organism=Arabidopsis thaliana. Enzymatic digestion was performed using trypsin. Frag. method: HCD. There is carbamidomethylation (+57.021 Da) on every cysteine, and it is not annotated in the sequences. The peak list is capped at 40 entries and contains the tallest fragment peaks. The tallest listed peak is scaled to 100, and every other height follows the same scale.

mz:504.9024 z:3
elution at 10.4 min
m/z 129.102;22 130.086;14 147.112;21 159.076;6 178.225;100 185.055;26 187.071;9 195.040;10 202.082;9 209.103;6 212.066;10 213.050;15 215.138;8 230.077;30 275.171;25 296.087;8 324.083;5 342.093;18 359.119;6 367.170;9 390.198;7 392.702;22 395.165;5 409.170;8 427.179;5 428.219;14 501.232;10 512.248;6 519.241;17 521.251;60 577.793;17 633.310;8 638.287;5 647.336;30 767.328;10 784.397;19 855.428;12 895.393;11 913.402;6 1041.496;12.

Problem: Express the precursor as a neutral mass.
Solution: The calculation (m/z − 1.00728) × 3 returns 1511.685 Da.

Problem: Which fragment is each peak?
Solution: 147.112 (y1), 275.171 (y3), 390.198 (y4), 519.241 (y5), 647.336 (y6), 784.397 (y7), 392.702 (y7(2+)), 855.428 (y8), 428.219 (y8(2+)), 1041.496 (y10), 521.251 (y10(2+)), 577.793 (y11(2+)), 230.077 (b2), 359.119 (b3), 129.102 (y1-18), 130.086 (y1-17), 501.232 (y5-18), 512.248 (y10-18(2+)), 633.310 (y12-18(2+)), 212.066 (b2-18), 213.050 (b2-17), 342.093 (b3-17), 202.082 (a2), 159.076 (GE-28 internal), 187.071 (GE internal), 209.103 (AH internal), 395.165 (GEAH internal)

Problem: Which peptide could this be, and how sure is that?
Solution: DNELGEAHKEDGAK
Conf.: 99%

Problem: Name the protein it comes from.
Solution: Poly [ADP-ribose] polymerase (AT9943_LOCUS14638, A0A7G2EWU6), residues 968 to 981 (other genes whose proteins hold it: 6).

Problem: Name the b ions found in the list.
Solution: b2 and b3.

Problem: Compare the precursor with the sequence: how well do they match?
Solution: Computed m/z 504.9023, giving +0.1 ppm error.